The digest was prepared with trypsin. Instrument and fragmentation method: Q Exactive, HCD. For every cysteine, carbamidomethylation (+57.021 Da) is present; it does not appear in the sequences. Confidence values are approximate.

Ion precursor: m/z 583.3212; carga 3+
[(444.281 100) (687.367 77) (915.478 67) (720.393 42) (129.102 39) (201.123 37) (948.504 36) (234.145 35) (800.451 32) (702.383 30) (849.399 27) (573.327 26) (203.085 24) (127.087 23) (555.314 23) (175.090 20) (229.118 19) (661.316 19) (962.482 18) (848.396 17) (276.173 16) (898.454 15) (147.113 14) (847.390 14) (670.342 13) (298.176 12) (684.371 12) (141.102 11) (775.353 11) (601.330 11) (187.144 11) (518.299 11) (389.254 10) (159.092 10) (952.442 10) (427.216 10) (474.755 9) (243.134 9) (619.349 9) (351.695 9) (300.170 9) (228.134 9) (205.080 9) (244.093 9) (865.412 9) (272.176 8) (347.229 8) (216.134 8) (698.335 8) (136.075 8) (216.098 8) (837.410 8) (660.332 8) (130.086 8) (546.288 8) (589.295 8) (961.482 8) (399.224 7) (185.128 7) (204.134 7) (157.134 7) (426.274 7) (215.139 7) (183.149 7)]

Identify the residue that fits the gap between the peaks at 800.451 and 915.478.
The gap comes to 115.027. The residue that fits is aspartate (D), residue mass 115.027.

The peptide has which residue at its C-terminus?
Lysine, symbol K.

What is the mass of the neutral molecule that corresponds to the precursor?
1746.942 Da, the result of (m/z minus 1.00728) times 3.

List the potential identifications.
FKIETTIDLNEPLSK
Conf.: 99%

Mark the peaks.
y1: 147.113
y2: 234.145
y3: 347.229
y4: 444.281
y5: 573.327
y6: 687.367
y7: 800.451
y8: 915.478
b2: 276.173
b3: 389.254
b4: 518.299
b5: 619.349
b6: 720.393
b8: 948.504
b8++: 474.755
y1-H2O: 129.102
y1-NH3: 130.086
y2-H2O: 216.134
y4-H2O: 426.274
y5-H2O: 555.314
y6-NH3: 670.342
y8-NH3: 898.454
b5-H2O: 601.330
b6-H2O: 702.383
b6-H2O++: 351.695
internal TI-CO: 187.144
internal LS: 201.123
internal TI: 215.139
internal NE-CO: 216.098
internal LN: 228.134
internal ID: 229.118
internal IE: 243.134
internal NE: 244.093
internal PLS: 298.176
internal EPLS: 427.216